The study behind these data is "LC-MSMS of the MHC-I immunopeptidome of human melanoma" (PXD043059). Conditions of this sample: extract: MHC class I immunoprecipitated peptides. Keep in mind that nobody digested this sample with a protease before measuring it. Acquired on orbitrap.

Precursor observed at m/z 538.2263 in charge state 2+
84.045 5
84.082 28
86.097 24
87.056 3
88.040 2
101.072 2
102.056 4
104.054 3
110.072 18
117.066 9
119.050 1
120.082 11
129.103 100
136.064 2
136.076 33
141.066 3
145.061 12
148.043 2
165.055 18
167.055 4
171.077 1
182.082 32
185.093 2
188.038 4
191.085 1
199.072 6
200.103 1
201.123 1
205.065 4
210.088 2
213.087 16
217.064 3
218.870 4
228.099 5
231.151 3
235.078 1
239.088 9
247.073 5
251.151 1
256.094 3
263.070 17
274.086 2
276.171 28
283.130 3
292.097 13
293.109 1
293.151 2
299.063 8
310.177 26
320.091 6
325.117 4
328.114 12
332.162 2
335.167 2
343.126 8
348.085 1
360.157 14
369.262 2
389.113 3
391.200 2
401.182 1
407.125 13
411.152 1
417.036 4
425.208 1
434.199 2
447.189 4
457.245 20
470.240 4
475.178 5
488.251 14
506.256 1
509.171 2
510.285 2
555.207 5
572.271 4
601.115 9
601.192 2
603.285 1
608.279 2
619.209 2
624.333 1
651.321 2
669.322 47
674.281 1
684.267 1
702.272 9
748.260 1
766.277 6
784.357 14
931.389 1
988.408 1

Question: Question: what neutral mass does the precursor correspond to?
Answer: 1074.438 Da, found by subtracting 1.00728 from the m/z and multiplying the difference by 2.

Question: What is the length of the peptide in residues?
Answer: 9 residues.

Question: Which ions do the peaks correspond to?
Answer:
182.082 y1
310.177 y2
457.245 y3
572.271 y4
669.322 y5
335.167 y5^2
784.357 y6
931.389 y7
988.408 y8
145.061 b2
292.097 b3
407.125 b4
619.209 b6
766.277 b7
293.151 y2-NH3
651.321 y5-H2O
228.099 b3-CH4SO
274.086 b3-H2O
343.126 b4-CH4SO
389.113 b4-H2O
555.207 b6-CH4SO
601.192 b6-H2O
702.272 b7-CH4SO
748.260 b7-H2O
117.066 a2
320.091 internal-GM[Oxidation]D
328.114 internal-DPD
360.157 internal-PDF
391.200 internal-DFK
488.251 internal-PDFK
84.082 imm K-NH3
88.040 imm D
104.054 imm M
120.082 imm F
136.076 imm Y

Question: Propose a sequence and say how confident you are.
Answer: SGM[Oxidation]DPDFKY - almost certain